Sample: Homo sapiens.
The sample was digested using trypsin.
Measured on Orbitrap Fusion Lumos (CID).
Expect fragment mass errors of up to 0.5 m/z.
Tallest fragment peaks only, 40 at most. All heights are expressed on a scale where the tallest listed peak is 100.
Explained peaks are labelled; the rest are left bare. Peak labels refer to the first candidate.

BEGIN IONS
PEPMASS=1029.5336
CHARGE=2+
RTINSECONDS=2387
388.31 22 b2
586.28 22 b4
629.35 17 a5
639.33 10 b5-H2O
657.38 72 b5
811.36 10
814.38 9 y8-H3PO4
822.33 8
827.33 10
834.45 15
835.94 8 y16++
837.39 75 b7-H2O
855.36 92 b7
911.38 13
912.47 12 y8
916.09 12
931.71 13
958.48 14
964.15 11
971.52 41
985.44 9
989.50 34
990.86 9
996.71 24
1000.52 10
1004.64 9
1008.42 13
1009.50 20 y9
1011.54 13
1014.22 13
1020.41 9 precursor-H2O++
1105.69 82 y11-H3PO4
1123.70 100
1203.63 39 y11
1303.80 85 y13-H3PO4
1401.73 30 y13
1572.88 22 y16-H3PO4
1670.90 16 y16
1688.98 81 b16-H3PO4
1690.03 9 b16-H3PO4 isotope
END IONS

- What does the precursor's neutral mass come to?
  Result 2057.053 Da; calc: (m/z − 1.00728) × 2.

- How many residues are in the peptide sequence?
  Residue count: 18.

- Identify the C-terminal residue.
  Arginine (R)

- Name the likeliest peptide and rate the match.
  [+229.1629]-SAPTAPTPPPPPPPAT[+79.9663]PR
Match confidence: secure, 99%
Alternatives: -

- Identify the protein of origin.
  Zinc finger MYM-type protein 3 (ZMYM3, Q14202), residues 811 to 828.

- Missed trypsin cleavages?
  It has none.

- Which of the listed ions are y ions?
  y8, y9, y11, y13 and y16.

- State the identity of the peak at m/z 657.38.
  Peak at m/z 657.38, assigned b5: the first 5 residues (SAPTA), charge 1+.